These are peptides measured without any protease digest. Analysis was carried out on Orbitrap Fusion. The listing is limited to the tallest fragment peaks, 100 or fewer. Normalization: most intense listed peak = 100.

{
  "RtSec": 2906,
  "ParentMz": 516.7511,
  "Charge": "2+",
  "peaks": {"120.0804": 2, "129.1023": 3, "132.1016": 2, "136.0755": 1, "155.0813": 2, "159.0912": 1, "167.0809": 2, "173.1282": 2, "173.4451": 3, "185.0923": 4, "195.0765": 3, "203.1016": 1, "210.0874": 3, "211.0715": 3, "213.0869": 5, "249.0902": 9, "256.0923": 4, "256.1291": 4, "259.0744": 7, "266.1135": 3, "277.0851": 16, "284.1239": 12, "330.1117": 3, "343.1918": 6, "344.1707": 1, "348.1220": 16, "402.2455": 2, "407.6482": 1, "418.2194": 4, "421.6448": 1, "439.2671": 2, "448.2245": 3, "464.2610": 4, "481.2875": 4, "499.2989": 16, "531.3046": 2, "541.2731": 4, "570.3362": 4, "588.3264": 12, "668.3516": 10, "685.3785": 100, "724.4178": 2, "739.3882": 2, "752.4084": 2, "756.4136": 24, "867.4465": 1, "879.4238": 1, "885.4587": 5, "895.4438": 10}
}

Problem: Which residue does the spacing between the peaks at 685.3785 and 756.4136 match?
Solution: A difference of 71.0351 is observed; it matches alanine (A), residue mass 71.0371.

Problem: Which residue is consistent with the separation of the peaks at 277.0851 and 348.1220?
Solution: gap=71.0369; residue=alanine (A); residue mass=71.0371

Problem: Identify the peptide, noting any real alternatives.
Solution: EM[+15.9949]APGRGLW, strong

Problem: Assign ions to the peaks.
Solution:
155.0813	internal-PG
159.0912	Imm-W
213.0869	b2-CH4SO
249.0902	a2
259.0744	b2-H2O
277.0851	b2
284.1239	b3-CH4SO
330.1117	b3-H2O
343.1918	y6 2+
348.1220	b3
481.2875	internal-PGRGL
531.3046	y4
588.3264	y5
668.3516	y6-NH3
685.3785	y6
739.3882	y7-NH3
756.4136	y7

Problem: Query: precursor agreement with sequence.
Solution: Theoretical m/z 516.7502; mass error +1.7 ppm.

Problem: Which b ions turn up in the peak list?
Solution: b2 and b3.